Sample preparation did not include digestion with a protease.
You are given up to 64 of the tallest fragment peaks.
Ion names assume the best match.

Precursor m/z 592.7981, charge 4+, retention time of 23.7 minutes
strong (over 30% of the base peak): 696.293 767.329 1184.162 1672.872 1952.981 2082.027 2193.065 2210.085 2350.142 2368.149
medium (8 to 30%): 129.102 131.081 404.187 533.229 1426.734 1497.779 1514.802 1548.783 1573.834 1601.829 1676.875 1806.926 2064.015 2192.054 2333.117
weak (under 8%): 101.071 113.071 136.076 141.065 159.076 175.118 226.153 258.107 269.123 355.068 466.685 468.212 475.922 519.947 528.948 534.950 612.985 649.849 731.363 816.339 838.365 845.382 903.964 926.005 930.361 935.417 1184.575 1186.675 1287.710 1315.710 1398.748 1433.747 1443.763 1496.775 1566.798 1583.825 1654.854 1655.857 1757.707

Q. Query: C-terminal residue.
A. Arginine, written R.

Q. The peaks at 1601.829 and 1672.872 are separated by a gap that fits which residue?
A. Delta = 71.043; match: alanine (A) (residue mass 71.037).

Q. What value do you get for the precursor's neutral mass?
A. 2367.163 Da = 4 × (m/z − 1.00728).

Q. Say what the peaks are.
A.
* 175.118 = y1+ +R
* 404.187 = y3+ +ND
* 533.229 = y4+ +E
* 696.293 = y5+ +Y
* 767.329 = y6+ +A
* 838.365 = y7+ +A
* 935.417 = y8+ +P
* 468.212 = y8++
* 1548.783 = y13+
* 1676.875 = y14+ +K
* 1952.981 = y16+ +FE
* 2082.027 = y17+ +E
* 2210.085 = y18+ +Q
* 159.076 = b2+ +GT
* 1433.747 = b12+
* 1601.829 = b14+ +PA
* 1672.872 = b15+ +A
* 2064.015 = y17-H2O+
* 2193.065 = y18-NH3+
* 141.065 = b2-H2O+
* 269.123 = b3-H2O+
* 1583.825 = b14-H2O+
* 1654.854 = b15-H2O+
* 1655.857 = b15-NH3+
* 131.081 = a2+
* 1573.834 = a14+
* 1184.575 = precursor++
* 2368.149 = precursor+
* 258.107 = internal QE
* 101.071 = imm(Q)
* 136.076 = imm(Y)

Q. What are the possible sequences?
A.
- GTQEFEKSKRKNPAAYENDR (99%)

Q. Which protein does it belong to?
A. Cytochrome b-c1 complex subunit 8 (UQCRQ, P13271), residues 63 to 82; the same sequence is also encoded elsewhere (other genes: 1).